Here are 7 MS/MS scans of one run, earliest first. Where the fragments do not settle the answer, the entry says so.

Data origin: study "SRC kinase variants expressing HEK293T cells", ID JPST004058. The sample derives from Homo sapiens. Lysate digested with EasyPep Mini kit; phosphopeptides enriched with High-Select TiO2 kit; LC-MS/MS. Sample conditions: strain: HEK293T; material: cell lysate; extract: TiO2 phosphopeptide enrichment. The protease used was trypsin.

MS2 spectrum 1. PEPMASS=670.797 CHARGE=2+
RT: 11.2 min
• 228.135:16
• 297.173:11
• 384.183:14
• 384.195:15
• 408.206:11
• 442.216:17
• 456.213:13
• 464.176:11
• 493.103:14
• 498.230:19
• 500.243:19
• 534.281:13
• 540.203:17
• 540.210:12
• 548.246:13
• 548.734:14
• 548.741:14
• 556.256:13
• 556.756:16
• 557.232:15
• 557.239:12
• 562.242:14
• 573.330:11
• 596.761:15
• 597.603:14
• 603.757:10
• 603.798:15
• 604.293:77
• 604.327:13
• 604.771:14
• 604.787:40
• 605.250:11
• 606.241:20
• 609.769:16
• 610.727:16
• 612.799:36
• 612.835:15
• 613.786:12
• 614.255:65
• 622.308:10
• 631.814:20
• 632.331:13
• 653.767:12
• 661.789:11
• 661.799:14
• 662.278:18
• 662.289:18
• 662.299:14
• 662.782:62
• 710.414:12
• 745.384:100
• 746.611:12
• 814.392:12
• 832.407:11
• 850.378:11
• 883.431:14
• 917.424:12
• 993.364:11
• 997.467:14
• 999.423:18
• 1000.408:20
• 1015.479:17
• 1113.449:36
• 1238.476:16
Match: LNNS[+79.9663]SPNSSGGVK, 0.60; else LNNSS[+79.9663]PNSSGGVK, 0.35
Same sequence; the site is what is uncertain.
Fragment matches (first sequence):
m/z 228.135: b(2)
m/z 408.206: y(9)-NH3++
m/z 498.230: b(5)-H3PO4
m/z 534.281: y(6)
m/z 557.232: y(11)++
m/z 605.250: y(12)-H2O++
m/z 614.255: y(12)++
m/z 661.789: precursor-H2O++
m/z 662.278: precursor-NH3++
m/z 745.384: y(8)
m/z 814.392: y(9)-H2O
m/z 832.407: y(9)
m/z 999.423: y(10)
m/z 1015.479: y(11)-H3PO4
m/z 1113.449: y(11)

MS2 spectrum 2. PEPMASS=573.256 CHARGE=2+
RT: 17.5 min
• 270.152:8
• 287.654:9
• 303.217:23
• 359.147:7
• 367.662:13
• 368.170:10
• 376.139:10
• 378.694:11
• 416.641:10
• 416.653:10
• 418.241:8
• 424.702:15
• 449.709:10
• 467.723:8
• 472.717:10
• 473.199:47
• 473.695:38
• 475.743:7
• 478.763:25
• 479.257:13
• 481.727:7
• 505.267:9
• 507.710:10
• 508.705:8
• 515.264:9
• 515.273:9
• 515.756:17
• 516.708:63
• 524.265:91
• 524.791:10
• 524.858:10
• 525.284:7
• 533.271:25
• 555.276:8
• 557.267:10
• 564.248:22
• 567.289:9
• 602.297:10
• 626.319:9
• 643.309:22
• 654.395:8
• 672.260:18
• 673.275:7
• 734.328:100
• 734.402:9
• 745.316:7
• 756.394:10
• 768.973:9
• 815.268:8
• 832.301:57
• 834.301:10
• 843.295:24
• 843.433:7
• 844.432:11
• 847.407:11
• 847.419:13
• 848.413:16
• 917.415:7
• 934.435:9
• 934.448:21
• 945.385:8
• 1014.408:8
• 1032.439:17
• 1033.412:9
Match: ISIC[+57.0215]S[+79.9663]SDKR, 0.65; else ISIC[+57.0215]SS[+79.9663]DKR, 0.35
Same sequence; the site is what is uncertain.
Fragment matches (first sequence):
m/z 287.654: y(5)-H3PO4++
m/z 303.217: y(2)
m/z 367.662: y(6)-H3PO4++
m/z 416.653: y(6)++
m/z 418.241: y(3)
m/z 467.723: y(8)-H3PO4++
m/z 473.199: y(7)++
m/z 505.267: y(4)
m/z 507.710: y(8)-H2O++
m/z 516.708: y(8)++
m/z 524.265: precursor-H3PO4++
m/z 564.248: precursor-H2O++
m/z 672.260: y(5)
m/z 734.328: y(6)-H3PO4
m/z 745.316: b(7)-H3PO4
m/z 815.268: y(6)-NH3
m/z 832.301: y(6)
m/z 843.295: b(7)
m/z 847.407: y(7)-H3PO4
m/z 934.435: y(8)-H3PO4
m/z 945.385: y(7)
m/z 1014.408: y(8)-H2O

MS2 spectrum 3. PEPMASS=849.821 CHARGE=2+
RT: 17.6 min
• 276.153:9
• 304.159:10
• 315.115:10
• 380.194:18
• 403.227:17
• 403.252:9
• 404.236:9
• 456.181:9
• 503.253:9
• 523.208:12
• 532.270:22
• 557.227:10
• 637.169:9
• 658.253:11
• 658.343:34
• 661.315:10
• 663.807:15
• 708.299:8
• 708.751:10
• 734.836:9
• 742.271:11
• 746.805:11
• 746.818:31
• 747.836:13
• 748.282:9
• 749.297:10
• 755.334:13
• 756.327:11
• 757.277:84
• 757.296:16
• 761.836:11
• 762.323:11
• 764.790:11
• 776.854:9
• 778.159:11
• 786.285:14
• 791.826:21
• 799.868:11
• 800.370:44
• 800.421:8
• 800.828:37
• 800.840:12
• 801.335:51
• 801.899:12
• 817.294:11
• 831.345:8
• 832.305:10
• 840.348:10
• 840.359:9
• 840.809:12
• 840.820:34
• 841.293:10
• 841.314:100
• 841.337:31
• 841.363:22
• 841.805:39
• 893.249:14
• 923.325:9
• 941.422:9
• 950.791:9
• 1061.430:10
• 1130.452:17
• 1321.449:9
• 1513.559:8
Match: QGPPC[+57.0215]SDS[+79.9663]EEEVER, 0.75; else QGPPC[+57.0215]S[+79.9663]DSEEEVER, 0.25
Same sequence; the site is what is uncertain.
Fragment matches (first sequence):
m/z 304.159: y(2)
m/z 380.194: b(4)
m/z 403.227: y(3)
m/z 532.270: y(4)
m/z 661.315: y(5)
m/z 708.299: y(12)-H3PO4++
m/z 708.751: y(11)++
m/z 742.271: b(7)
m/z 748.282: y(12)-H2O++
m/z 757.277: y(12)++
m/z 800.828: precursor-H3PO4++
m/z 801.335: precursor-H3PO4++ 13C
m/z 840.809: precursor-H2O++
m/z 841.314: precursor-NH3++
m/z 1061.430: y(9)-H3PO4
m/z 1513.559: y(12)

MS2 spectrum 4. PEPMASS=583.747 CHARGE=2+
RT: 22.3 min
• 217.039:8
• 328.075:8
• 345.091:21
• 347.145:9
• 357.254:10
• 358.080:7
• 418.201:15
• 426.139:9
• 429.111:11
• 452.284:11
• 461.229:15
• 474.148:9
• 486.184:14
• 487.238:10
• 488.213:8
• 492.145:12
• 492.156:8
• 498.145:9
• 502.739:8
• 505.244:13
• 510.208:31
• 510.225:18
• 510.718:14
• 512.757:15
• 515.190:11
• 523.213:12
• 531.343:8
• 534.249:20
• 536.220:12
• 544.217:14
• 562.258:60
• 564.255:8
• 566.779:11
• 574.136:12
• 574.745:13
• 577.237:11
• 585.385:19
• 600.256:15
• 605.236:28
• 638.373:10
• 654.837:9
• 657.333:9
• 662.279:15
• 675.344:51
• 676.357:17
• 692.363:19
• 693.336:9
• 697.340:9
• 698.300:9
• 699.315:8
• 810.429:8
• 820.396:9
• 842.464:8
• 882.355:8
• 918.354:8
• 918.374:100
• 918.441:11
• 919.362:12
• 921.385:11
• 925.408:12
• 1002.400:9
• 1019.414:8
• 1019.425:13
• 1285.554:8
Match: FTY[+79.9663]LGSQDR, 0.99
Modified residues: phosphorylation on Y3 | Formula: C48H72N13O19P | Matched intensity: 40% | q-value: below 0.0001
Fragment matches:
m/z 418.201: y(3)
m/z 474.148: b(3)-H2O
m/z 488.213: y(4)-NH3
m/z 492.156: b(3)
m/z 505.244: y(4)
m/z 510.208: y(8)++
m/z 515.190: int TY[+79.9663]LG
m/z 562.258: y(5)
m/z 574.745: precursor-H2O++
m/z 605.236: b(4)
m/z 657.333: y(6)-H2O
m/z 675.344: y(6)
m/z 918.374: y(7)
m/z 1002.400: y(8)-NH3
m/z 1019.414: y(8)

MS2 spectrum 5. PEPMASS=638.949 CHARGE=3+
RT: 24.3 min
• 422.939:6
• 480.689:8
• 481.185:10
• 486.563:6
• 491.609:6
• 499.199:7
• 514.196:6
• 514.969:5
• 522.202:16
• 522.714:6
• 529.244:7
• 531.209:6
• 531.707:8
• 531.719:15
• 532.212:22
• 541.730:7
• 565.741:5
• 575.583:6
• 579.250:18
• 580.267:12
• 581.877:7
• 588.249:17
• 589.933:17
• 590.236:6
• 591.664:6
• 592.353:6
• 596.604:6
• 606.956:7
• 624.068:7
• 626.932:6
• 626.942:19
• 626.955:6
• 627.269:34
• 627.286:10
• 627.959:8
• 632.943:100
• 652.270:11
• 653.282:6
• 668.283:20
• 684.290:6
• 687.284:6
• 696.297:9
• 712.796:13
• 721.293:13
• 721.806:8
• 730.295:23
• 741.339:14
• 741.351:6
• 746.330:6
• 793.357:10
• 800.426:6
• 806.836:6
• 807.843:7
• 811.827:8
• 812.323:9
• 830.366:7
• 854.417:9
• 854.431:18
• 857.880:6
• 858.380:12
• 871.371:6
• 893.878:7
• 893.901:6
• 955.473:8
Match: EAEHLY[+79.9663]HTLESSYQK, 0.99
Modified residues: phosphorylation on Y6 | Formula: C81H120N21O31P | Matched intensity: 39% | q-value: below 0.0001
Fragment matches:
m/z 480.689: b(7)++
m/z 522.202: b(8)-H2O++
m/z 531.209: b(8)++
m/z 531.707: b(8)++ 13C
m/z 580.267: b(5)
m/z 632.943: precursor-H2O+++
m/z 652.270: b(10)++
m/z 668.283: y(10)++
m/z 730.295: b(12)-H2O++
m/z 741.339: y(6)
m/z 793.357: y(12)++
m/z 811.827: b(13)-H2O++
m/z 812.323: b(13)-H2O++ 13C
m/z 854.431: y(7)
m/z 857.880: y(13)++
m/z 955.473: y(8)

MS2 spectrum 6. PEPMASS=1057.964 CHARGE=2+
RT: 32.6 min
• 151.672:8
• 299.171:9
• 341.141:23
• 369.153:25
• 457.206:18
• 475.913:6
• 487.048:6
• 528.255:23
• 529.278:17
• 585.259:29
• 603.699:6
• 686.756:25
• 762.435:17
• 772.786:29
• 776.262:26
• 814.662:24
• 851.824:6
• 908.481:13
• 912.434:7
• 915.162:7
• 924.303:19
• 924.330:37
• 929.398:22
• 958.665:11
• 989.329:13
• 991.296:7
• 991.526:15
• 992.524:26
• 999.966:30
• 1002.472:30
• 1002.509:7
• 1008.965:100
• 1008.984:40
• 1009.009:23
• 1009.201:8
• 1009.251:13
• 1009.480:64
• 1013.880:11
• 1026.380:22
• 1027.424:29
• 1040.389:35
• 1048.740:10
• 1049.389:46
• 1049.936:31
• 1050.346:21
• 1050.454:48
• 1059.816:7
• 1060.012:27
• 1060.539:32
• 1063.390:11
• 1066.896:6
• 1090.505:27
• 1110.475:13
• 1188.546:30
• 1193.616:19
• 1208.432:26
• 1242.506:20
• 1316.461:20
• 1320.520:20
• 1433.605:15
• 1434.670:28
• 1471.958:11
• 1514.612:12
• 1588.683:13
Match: SPSGGAAGPLLT[+79.9663]PSQSLDGS[+79.9663]R, 0.45; else SPSGGAAGPLLTPSQS[+79.9663]LDGS[+79.9663]R, 0.15; else SPSGGAAGPLLTPS[+79.9663]QSLDGS[+79.9663]R, 0.10; else SPSGGAAGPLLT[+79.9663]PSQS[+79.9663]LDGSR, 0.10
Same sequence; the site is what is uncertain.
Fragment matches (first sequence):
m/z 457.206: b(6)
m/z 585.259: b(8)
m/z 908.481: b(11)
m/z 991.526: b(12)-H3PO4
m/z 1008.965: precursor-H3PO4++
m/z 1320.520: y(11)
m/z 1433.605: y(12)

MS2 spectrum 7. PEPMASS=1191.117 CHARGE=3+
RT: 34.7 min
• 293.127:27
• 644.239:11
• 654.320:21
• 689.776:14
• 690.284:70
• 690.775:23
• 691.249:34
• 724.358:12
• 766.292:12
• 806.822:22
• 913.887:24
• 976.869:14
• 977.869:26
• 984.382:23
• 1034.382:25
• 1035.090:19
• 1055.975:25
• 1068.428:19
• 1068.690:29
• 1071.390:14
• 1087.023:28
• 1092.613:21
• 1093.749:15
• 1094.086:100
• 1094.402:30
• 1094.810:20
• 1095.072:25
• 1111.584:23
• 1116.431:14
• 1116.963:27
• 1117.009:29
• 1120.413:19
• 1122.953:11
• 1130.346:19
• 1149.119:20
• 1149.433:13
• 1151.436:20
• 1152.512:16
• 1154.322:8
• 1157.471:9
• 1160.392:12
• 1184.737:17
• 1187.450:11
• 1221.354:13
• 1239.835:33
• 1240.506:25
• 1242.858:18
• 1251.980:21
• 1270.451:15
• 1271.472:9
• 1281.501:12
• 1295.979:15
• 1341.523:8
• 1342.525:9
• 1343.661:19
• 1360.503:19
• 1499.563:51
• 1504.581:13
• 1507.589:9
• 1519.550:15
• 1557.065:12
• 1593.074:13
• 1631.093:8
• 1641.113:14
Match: [+42.0106]-SYPADDYESEAAYDPY[+79.9663]AYPSDYDM[+15.9949]HTGDPK, 0.55; else [+42.0106]-SYPADDYESEAAYDPYAY[+79.9663]PSDYDM[+15.9949]HTGDPK, 0.30
Same sequence; the site is what is uncertain.
Fragment matches (first sequence):
m/z 654.320: y(6)
m/z 689.776: y(12)++
m/z 691.249: b(6)
m/z 806.822: y(14)++
m/z 976.869: y(16)++
m/z 1034.382: y(17)++
m/z 1093.749: y(28)+++
m/z 1151.436: y(19)++
m/z 1270.451: b(11)
m/z 1281.501: y(11)
m/z 1341.523: b(12)
m/z 1342.525: b(12) 13C
m/z 1504.581: b(13)
m/z 1631.093: y(28)-H2O++